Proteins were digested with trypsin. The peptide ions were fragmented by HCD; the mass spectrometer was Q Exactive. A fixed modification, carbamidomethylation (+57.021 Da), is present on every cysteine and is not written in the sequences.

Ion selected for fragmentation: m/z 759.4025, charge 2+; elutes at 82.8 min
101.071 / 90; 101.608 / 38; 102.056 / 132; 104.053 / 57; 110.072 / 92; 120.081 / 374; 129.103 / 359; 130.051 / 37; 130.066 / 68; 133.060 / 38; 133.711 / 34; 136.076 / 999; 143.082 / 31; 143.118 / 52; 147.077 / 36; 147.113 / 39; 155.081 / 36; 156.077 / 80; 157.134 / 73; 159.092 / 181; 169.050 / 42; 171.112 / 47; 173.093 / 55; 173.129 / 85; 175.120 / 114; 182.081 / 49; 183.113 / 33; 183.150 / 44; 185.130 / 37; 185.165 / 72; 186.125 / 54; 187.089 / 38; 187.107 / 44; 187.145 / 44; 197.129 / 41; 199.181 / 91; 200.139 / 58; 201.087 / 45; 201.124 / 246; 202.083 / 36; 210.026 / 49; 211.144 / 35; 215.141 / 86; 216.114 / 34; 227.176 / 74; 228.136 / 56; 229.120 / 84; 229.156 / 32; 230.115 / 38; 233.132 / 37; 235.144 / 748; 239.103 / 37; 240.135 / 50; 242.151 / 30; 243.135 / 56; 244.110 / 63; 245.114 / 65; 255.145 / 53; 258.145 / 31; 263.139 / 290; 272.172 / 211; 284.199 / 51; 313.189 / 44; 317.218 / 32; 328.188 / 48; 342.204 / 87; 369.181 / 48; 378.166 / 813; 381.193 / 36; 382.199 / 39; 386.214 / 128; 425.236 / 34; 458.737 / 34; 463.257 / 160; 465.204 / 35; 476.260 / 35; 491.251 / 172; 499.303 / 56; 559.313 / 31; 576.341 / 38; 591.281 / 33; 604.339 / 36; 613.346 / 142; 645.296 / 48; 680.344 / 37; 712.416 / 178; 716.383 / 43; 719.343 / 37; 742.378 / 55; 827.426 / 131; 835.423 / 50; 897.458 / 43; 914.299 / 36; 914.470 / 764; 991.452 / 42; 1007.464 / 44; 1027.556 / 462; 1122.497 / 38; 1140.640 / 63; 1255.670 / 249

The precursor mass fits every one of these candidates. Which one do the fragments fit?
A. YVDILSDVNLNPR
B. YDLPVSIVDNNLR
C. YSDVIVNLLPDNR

Chosen: A (YVDILSDVNLNPR). For the b and y ions, the match counts are 15 for A, 1 for B and 2 for C.

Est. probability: 99%
Annotated peaks: 136.076 = imm Y | 378.166 = b3 | 914.470 = y8 | 235.144 = a2 | 1027.556 = y9 | 263.139 = b2 | 1255.670 = y11 | 201.124 = int. LS | 272.172 = y2 | 712.416 = y6 | 491.251 = b4 | 463.257 = a4 | 613.346 = y5 | 827.426 = y7 | 386.214 = y3 | 175.120 = y1 | 199.181 = int. IL-CO | 342.204 = int. DIL | 173.129 = int. LS-CO | 229.120 = int. DI | 227.176 = int. IL | 1140.640 = y10 | 200.139 = int. NL-CO | 499.303 = y4 | 228.136 = int. NL | 255.145 = y2-NH3 | 328.188 = int. VDI | 897.458 = y8-NH3 | 576.341 = a5 | 604.339 = b5 | 183.113 = int. LS-H2O